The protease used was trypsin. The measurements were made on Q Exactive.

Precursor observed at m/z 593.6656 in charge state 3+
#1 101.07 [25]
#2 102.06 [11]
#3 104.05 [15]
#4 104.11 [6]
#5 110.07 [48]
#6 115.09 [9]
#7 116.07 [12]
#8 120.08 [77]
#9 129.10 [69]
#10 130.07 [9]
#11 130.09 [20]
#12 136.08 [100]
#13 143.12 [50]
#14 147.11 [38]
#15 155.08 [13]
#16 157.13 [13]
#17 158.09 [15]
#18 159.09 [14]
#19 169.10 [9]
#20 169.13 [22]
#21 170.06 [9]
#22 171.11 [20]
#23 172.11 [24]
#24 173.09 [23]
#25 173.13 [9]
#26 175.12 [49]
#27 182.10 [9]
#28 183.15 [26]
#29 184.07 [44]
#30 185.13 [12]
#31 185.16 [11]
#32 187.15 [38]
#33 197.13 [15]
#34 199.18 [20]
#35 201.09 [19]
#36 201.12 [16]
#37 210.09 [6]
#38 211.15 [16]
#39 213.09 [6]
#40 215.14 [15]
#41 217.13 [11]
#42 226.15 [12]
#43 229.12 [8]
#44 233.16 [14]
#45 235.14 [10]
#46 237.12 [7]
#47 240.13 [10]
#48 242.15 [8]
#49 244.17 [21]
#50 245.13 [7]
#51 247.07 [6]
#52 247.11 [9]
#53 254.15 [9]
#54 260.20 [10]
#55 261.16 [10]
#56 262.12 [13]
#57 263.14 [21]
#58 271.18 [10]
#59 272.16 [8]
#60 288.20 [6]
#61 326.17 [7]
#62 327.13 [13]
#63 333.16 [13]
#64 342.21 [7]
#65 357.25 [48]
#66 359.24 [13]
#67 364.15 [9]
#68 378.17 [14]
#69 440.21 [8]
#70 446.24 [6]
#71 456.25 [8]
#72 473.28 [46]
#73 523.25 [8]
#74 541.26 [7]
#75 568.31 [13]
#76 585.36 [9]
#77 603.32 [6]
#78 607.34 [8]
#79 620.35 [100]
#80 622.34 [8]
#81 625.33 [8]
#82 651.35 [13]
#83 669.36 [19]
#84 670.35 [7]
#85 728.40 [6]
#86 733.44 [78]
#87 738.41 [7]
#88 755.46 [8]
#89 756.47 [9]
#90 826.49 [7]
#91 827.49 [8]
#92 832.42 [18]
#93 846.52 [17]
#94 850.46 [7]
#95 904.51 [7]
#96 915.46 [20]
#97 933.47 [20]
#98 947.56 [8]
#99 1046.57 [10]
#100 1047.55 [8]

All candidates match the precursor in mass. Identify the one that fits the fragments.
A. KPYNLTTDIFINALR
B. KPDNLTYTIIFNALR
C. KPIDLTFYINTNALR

It is B, KPDNLTYTIIFNALR.

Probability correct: 99%
What each peak is: immonium F (120.08), immonium Y (136.08), y1-NH3 (158.09), y1 (175.12), b2 (226.15), y2-NH3 (271.18), y2 (288.20), b6-H2O 2+ (326.17), int PDN (327.13), int FNA (333.16), y3-NH3 (342.21), y3 (359.24), int PDNL (440.21), int IFNA (446.24), y4-NH3 (456.25), y4 (473.28), int PDNLT (541.26), b5 (568.31), y5-NH3 (603.32), y5 (620.35), b6-H2O (651.35), b6 (669.36), y6 (733.44), b7 (832.42), y7 (846.52), b8-H2O (915.46), b8 (933.47), y8 (947.56)